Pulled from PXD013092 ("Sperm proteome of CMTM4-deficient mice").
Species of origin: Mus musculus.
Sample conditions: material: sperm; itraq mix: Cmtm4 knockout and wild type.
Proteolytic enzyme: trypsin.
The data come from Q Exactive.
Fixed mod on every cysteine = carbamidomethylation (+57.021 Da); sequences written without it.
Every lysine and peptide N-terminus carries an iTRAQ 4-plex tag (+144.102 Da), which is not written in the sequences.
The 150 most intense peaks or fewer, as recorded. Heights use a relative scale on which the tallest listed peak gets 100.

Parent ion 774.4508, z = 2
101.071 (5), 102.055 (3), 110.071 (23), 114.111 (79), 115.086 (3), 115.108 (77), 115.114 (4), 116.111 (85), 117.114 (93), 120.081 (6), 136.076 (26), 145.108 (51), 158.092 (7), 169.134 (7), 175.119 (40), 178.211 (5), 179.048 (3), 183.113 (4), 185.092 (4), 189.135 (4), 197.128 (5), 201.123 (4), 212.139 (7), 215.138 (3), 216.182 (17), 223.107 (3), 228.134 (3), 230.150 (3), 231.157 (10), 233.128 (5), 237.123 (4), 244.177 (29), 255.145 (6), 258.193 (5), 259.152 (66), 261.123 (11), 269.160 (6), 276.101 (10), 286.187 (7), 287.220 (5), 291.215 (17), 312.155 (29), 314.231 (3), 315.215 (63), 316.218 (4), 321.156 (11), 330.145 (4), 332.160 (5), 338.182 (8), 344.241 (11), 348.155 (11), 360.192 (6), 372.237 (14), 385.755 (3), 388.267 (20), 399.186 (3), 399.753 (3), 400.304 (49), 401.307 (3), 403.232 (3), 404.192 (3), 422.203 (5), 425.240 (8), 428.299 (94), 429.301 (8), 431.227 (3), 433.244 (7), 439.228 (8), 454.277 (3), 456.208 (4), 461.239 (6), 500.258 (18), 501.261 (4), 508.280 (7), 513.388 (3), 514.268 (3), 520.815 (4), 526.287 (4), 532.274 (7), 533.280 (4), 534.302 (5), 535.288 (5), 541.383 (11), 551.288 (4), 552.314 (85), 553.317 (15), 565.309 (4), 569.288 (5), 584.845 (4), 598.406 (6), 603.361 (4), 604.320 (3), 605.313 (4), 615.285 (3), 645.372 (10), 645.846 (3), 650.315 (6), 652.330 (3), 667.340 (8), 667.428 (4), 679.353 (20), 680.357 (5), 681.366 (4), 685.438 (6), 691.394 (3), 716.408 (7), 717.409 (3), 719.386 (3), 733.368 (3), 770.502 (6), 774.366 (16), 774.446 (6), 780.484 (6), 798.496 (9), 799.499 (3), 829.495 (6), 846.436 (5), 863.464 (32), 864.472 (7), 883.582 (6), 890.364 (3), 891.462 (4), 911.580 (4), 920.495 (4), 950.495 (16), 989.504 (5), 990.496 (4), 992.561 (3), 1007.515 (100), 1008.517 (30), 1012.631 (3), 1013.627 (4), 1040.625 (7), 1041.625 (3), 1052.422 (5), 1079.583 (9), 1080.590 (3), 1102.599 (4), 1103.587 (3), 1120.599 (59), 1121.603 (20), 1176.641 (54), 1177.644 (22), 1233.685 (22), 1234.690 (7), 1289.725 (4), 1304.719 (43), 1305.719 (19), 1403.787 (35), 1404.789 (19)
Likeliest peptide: VALIGSPVDLTYR
Certainty: secure
Runners-up: none
PTMs: only the fixed ones
Formula: C68[13C]3H118N17[15N]O20
Calculated monoisotopic mass: 1546.8841 Da
Explained intensity: 65%
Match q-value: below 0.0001
Protein match: NADH-ubiquinone oxidoreductase 75 kDa subunit, mitochondrial (Ndufs1, Q91VD9)
Residues: 429-441
Species: Mus musculus
Measured neutral mass: 1546.887 Da
Assignments:
reporter ion: 114.111
reporter ion: 115.108
reporter ion: 115.114
reporter ion: 116.111
reporter ion: 117.114
Y immonium: 136.076
whole tag: 145.108
y1-NH3: 158.092
internal-PV-CO: 169.134
y1: 175.119
internal-SP: 185.092
internal-PV: 197.128
internal-LT: 215.138
a1: 216.182
b1: 244.177
a2: 287.220
internal-PVD: 312.155
b2: 315.215
b2 isotope: 316.218
y2-NH3: 321.156
y2: 338.182
internal-SPVD: 399.186
a3: 400.304
a3 isotope: 401.307
y3-NH3: 422.203
internal-PVDL: 425.240
b3: 428.299
b3 isotope: 429.301
y3: 439.228
a4: 513.388
internal-PVDLT: 526.287
y4-H2O: 534.302
y4-NH3: 535.288
b4: 541.383
y4: 552.314
y4 isotope: 553.317
b5: 598.406
y5-NH3: 650.315
y5: 667.340
b6-H2O: 667.428
b6: 685.438
parent++: 774.446
y7-NH3: 846.436
y7: 863.464
y7 isotope: 864.472
y8: 950.495
y9-H2O: 989.504
y9: 1007.515
y9 isotope: 1008.517
y10-H2O: 1102.599
y10: 1120.599
y10 isotope: 1121.603
y11: 1233.685
y11 isotope: 1234.690
y12: 1304.719
y12 isotope: 1305.719